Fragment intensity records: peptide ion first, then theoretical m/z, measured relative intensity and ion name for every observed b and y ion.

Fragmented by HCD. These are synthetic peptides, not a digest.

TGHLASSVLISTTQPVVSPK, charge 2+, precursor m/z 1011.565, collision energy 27
• 147.113 | 86 = y1
• 244.166 | 344 = y2
• 296.135 | 720 = b3
• 331.198 | 619 = y3
• 409.219 | 668 = b4
• 480.257 | 607 = b5
• 626.387 | 380 = y6
• 654.321 | 172 = b7
• 753.389 | 520 = b8
• 754.446 | 209 = y7
• 866.473 | 633 = b9
• 932.531 | 270 = y18^2+
• 956.541 | 305 = y9
• 979.557 | 565 = b10
• 1043.573 | 999 = y10
• 1066.589 | 204 = b11
• 1156.657 | 465 = y11
• 1269.741 | 736 = y12
• 1542.874 | 259 = y15
• 1613.911 | 386 = y16

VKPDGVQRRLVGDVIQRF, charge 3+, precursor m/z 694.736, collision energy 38
• 166.086 | 419 = y1
• 228.171 | 141 = b2
• 322.187 | 66 = y2
• 440.250 | 72 = b4
• 450.246 | 86 = y3
• 563.330 | 109 = y4
• 601.854 | 78 = y10^2+
• 662.398 | 999 = y5
• 710.905 | 598 = b13^2+
• 760.439 | 75 = b14^2+
• 777.425 | 69 = y6
• 816.981 | 65 = b15^2+
• 821.979 | 350 = y14^2+
• 834.447 | 255 = y7
• 928.018 | 273 = y16^2+
• 933.515 | 132 = y8
• 1046.599 | 144 = y9

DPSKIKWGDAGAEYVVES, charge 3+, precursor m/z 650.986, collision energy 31
• 106.050 | 344 = y1
• 213.087 | 111 = b2
• 235.092 | 306 = y2
• 300.119 | 170 = b3
• 334.161 | 130 = y3
• 428.214 | 188 = b4
• 456.751 | 18 = b8^2+
• 514.264 | 31 = b9^2+
• 541.298 | 272 = b5
• 578.293 | 49 = b11^2+
• 613.812 | 99 = b12^2+
• 678.333 | 902 = b13^2+
• 759.865 | 999 = b14^2+
• 809.399 | 473 = b15^2+
• 855.472 | 62 = b7
• 858.933 | 59 = b16^2+
• 1027.521 | 41 = b9
• 1226.616 | 34 = b12
• 1355.659 | 65 = b13

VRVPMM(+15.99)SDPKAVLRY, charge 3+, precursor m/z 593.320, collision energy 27
• 182.081 | 46 = y1
• 256.177 | 10 = b2
• 292.173 | 2 = b5^2+
• 338.182 | 4 = y2
• 355.245 | 12 = b3
• 365.691 | 14 = b6^2+
• 375.237 | 35 = y6^2+
• 409.207 | 2 = b7^2+
• 423.763 | 999 = y7^2+
• 451.266 | 17 = y3
• 466.720 | 10 = b8^2+
• 481.277 | 4 = y8^2+
• 524.793 | 3 = y9^2+
• 579.294 | 9 = b10^2+
• 583.338 | 19 = b5
• 614.812 | 8 = b11^2+
• 621.372 | 172 = y5
• 712.357 | 26 = y12^2+
• 749.467 | 28 = y6
• 761.891 | 12 = y13^2+
• 846.520 | 25 = y7
• 932.433 | 298 = b8

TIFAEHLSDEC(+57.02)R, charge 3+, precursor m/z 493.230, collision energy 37
• 175.119 | 149 = y1
• 215.139 | 191 = b2
• 335.150 | 401 = y2
• 458.701 | 490 = y7^2+
• 464.192 | 424 = y3
• 523.222 | 54 = y8^2+
• 558.741 | 116 = y9^2+
• 579.219 | 135 = y4
• 632.275 | 126 = y10^2+
• 666.251 | 999 = y5
• 688.817 | 3 = y11^2+
• 699.346 | 4 = b6
• 779.335 | 826 = y6
• 916.394 | 238 = y7
• 1045.437 | 93 = y8
• 1116.474 | 30 = y9

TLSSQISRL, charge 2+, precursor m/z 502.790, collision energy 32
• 132.102 | 57 = y1
• 215.139 | 175 = b2
• 375.235 | 110 = y3
• 437.243 | 40 = b8^2+
• 488.319 | 140 = y4
• 616.378 | 126 = y5
• 703.410 | 183 = y6
• 790.442 | 999 = y7

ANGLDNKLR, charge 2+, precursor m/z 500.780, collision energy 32
• 175.119 | 999 = y1
• 288.203 | 107 = y2
• 323.188 | 71 = y5^2+
• 379.730 | 109 = y6^2+
• 408.240 | 448 = y7^2+
• 416.298 | 39 = y3
• 530.341 | 248 = y4
• 645.368 | 578 = y5
• 758.452 | 87 = y6
• 815.473 | 338 = y7
• 826.442 | 415 = b8

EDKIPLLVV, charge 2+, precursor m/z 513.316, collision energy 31
• 118.086 | 488 = y1
• 217.155 | 560 = y2
• 486.256 | 334 = b4
• 583.309 | 113 = b5
• 696.393 | 699 = b6
• 809.477 | 999 = b7
• 908.545 | 159 = b8

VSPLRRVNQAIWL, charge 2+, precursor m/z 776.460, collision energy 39
• 132.102 | 166 = y1
• 187.108 | 544 = b2
• 318.181 | 720 = y2
• 355.227 | 123 = b6^2+
• 461.783 | 368 = b8^2+
• 525.812 | 532 = b9^2+
• 553.346 | 222 = b5
• 561.331 | 999 = b10^2+
• 617.873 | 448 = b11^2+
• 683.409 | 312 = y11^2+
• 710.912 | 355 = b12^2+
• 726.925 | 120 = y12^2+
• 922.558 | 92 = b8
• 999.573 | 146 = y8
• 1121.654 | 178 = b10

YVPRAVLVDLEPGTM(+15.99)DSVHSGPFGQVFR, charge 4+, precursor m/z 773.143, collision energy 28
• 175.119 | 173 = y1
• 263.139 | 204 = b2
• 322.187 | 39 = y2
• 421.256 | 27 = y3
• 425.732 | 32 = y7^2+
• 507.293 | 81 = b9^2+
• 549.314 | 29 = y4
• 566.288 | 94 = y10^2+
• 612.290 | 555 = y17^3+
• 659.339 | 67 = y12^2+
• 686.398 | 84 = b6
• 716.852 | 50 = y13^2+
• 753.404 | 51 = y6
• 790.370 | 37 = y14^2+
• 799.482 | 199 = b7
• 829.435 | 41 = b15^2+
• 840.894 | 39 = y15^2+
• 850.457 | 117 = y7
• 869.404 | 128 = y16^2+
• 886.948 | 265 = b16^2+
• 907.478 | 167 = y8
• 917.931 | 999 = y17^2+
• 943.145 | 47 = y26^3+
• 972.485 | 31 = b27^3+
• 994.510 | 276 = y9
• 1013.578 | 716 = b9
• 1038.994 | 50 = y19^2+
• 1048.528 | 46 = b19^2+
• 1096.507 | 33 = y20^2+
• 1126.662 | 145 = b10
• 1131.569 | 206 = y10
• 1230.638 | 42 = y11
• 1255.704 | 337 = b11
• 1317.670 | 37 = y12

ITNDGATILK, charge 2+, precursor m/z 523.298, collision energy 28
• 147.113 | 68 = y1
• 215.139 | 316 = b2
• 260.197 | 71 = y2
• 373.281 | 33 = y3
• 416.232 | 25 = y8^2+
• 444.209 | 25 = b4
• 466.756 | 81 = y9^2+
• 474.329 | 66 = y4
• 545.366 | 29 = y5
• 572.267 | 21 = b6
• 602.387 | 222 = y6
• 673.315 | 13 = b7
• 717.414 | 223 = y7
• 786.399 | 16 = b8
• 831.457 | 999 = y8
• 932.505 | 675 = y9

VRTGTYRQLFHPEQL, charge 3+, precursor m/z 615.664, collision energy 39
• 132.102 | 460 = y1
• 256.177 | 89 = b2
• 260.160 | 120 = y2
• 389.203 | 21 = y3
• 417.733 | 227 = b7^2+
• 481.762 | 216 = b8^2+
• 486.256 | 62 = y4
• 515.294 | 32 = b5
• 538.304 | 311 = b9^2+
• 584.317 | 22 = y9^2+
• 611.838 | 730 = b10^2+
• 680.368 | 999 = b11^2+
• 834.458 | 32 = b7
• 1222.669 | 104 = b10

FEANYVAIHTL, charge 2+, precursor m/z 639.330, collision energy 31
• 277.118 | 999 = b2
• 348.155 | 173 = b3
• 370.208 | 639 = y3
• 483.293 | 200 = y4
• 554.330 | 463 = y5
• 625.262 | 149 = b5
• 653.398 | 318 = y6
• 816.461 | 203 = y7
• 930.504 | 101 = y8
• 1001.541 | 514 = y9